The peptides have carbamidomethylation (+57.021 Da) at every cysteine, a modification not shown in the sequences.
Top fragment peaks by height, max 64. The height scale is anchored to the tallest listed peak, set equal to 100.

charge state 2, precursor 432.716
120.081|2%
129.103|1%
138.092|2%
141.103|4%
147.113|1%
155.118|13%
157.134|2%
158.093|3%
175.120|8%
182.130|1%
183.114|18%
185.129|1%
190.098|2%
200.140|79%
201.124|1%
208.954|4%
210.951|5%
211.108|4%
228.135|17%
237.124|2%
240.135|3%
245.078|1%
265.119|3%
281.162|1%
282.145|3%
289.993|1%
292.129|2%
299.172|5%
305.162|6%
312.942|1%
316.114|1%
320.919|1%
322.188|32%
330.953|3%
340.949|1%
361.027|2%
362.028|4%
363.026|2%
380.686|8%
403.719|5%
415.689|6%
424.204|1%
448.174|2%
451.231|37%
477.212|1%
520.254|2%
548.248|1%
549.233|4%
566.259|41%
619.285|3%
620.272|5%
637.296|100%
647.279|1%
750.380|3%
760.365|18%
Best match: NLAN[+0.9840]EFR
Confidence: 99%
Monoisotopic mass: 863.4137 Da
Bond coverage: 6 of 6
Measured neutral mass: 863.417 Da
Order not fixed by the main ion series: none
Annotation: {"Imm-F": 120.081, "internal LA-CO": 157.134, "y(1)-NH3": 158.093, "y(1)": 175.120, "internal LA": 185.129, "a(2)": 200.140, "b(2)-NH3": 211.108, "b(2)": 228.135, "internal N[+0.9840]E": 245.078, "b(3)-H2O": 281.162, "b(3)-NH3": 282.145, "b(3)": 299.172, "y(2)-NH3": 305.162, "internal AN[+0.9840]E": 316.114, "y(2)": 322.188, "p-NH3++": 424.204, "y(3)": 451.231, "y(4)-H2O": 548.248, "y(4)-NH3": 549.233, "y(4)": 566.259, "y(5)-H2O": 619.285, "y(5)-NH3": 620.272, "y(5)": 637.296, "y(6)": 750.380}

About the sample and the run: The specimen is from Homo sapiens. The protease here was trypsin. MS2 fragmentation method: HCD.